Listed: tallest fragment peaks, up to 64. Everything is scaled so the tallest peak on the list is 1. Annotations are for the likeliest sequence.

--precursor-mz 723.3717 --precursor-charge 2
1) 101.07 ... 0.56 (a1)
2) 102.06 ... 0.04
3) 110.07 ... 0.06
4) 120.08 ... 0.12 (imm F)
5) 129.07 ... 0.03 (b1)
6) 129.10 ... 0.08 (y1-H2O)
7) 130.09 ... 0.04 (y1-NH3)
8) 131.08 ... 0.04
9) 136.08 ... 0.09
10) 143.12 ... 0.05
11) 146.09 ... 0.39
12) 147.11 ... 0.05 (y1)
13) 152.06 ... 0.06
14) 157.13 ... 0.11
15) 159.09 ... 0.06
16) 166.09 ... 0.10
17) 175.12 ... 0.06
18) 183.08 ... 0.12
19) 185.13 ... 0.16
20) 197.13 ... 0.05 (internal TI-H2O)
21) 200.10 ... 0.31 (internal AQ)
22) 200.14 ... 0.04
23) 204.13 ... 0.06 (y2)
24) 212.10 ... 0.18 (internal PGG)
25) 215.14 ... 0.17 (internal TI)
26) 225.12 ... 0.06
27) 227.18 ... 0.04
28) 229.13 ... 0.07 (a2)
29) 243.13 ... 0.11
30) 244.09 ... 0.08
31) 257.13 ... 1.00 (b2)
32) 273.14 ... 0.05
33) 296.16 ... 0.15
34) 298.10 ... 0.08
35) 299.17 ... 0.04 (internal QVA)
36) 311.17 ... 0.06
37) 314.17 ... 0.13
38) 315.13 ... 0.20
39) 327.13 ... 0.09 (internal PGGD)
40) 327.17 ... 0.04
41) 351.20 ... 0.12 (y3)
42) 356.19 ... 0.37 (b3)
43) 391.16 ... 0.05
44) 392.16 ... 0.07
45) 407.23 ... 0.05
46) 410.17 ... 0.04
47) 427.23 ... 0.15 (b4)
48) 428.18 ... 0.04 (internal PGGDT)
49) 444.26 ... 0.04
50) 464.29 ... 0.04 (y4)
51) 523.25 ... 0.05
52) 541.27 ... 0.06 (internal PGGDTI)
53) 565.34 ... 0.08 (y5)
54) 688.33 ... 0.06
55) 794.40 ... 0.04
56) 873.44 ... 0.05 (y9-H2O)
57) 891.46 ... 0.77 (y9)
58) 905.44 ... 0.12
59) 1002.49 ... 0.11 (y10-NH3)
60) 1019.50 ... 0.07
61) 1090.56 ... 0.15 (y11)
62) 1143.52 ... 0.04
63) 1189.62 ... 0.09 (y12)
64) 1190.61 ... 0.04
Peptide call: (+57.02)-AQVAQPGGDTIFGK
P(correct): 0.90
Chemical formula: C63H100N18O21 | Monoisotopic mass: 1444.7310 Da | Mass error: -1.5 ppm | Intensity explained: 62% | Neutral mass: 1444.729 Da | Order not fixed by the main ion series: P6-D9

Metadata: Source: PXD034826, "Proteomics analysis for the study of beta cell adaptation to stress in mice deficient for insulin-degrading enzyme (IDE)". Derived from Mus musculus. Recorded for this sample: strain: NOD; material: pancreatic islets. The protease used was trypsin. Instrument of acquisition: timsTOF. Fragment peaks have been charge-reduced to 1+ wherever their charge could be determined.